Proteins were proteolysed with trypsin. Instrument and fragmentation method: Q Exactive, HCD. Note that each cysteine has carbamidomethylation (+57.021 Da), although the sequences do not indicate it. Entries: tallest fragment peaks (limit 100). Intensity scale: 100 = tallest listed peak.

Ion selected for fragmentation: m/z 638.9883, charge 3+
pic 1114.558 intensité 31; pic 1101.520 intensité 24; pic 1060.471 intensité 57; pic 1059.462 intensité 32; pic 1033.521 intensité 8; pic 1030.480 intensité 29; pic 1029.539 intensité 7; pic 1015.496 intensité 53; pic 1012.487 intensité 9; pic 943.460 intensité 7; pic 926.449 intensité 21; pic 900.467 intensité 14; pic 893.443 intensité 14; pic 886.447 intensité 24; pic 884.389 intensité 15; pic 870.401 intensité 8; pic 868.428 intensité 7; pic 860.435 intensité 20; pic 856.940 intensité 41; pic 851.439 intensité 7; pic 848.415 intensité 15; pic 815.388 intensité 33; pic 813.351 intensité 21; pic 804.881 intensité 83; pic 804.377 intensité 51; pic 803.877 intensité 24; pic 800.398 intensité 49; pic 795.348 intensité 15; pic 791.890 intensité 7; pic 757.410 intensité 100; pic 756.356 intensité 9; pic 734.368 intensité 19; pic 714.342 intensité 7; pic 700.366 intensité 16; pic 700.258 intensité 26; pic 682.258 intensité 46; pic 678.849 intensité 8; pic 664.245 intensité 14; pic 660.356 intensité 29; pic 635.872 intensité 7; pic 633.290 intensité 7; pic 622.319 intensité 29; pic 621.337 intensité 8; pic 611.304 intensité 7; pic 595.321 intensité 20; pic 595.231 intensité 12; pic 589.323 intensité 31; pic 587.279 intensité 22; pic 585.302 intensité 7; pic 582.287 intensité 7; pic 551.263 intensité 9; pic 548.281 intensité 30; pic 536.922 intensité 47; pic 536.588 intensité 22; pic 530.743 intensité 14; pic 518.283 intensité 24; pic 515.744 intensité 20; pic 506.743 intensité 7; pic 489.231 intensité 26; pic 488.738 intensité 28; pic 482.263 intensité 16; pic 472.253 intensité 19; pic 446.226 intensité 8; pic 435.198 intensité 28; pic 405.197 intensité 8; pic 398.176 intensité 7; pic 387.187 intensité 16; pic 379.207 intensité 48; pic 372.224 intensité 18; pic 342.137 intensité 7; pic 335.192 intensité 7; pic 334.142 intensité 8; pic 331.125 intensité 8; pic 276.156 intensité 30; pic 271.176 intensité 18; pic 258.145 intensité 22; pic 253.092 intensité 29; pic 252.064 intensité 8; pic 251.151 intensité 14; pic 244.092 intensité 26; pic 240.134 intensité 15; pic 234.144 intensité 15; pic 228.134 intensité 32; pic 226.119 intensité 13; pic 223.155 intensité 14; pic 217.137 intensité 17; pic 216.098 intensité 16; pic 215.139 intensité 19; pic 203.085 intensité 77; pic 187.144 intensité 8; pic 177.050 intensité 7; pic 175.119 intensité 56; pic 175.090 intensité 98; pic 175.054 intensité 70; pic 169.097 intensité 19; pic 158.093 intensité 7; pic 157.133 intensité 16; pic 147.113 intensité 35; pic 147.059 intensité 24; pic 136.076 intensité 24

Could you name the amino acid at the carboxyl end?
The residue is lysine (K).

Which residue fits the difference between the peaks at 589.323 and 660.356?
The gap amounts to 71.033; the matching residue is alanine (A) at residue mass 71.037.

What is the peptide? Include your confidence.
{"AMINENKVEEPAALEEK": 0.99}

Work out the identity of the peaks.
y1 147.113 | y2 276.156 | y3 405.197 | y4 518.283 | y5 589.323 | y6 660.356 | y7 757.410 | y7^2 379.207 | y8 886.447 | y9 1015.496 | y10 1114.558 | y12^2 678.849 | y14^2 800.398 | y15^2 856.940 | b2 203.085 | b8 900.467 | y2-H2O 258.145 | y3-H2O 387.187 | y13-H2O^2 734.368 | y14-NH3^2 791.890 | b9-NH3 1012.487 | b9-NH3^2 506.743 | a2 175.090 | PAA internal 240.134 | PAALE internal 482.263 | PAALEE internal 611.304

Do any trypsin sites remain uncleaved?
1, C-terminal to K7.